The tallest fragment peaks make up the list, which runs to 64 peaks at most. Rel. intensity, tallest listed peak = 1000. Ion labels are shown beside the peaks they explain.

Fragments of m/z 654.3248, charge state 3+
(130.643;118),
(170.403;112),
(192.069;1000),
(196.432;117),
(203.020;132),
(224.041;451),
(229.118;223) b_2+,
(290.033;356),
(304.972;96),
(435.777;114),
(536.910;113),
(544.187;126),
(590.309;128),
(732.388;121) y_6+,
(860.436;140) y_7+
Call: VEGVEGM[+15.9949]AQALQMIQQGR
Confidence: tentative, 60%
Also possible: another sequence or form (tentative, 40%)

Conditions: Sample from Bacillus subtilis subsp. subtilis str. 168. The protein sample was treated with trypsin for digestion. The measurements were made on Q Exactive.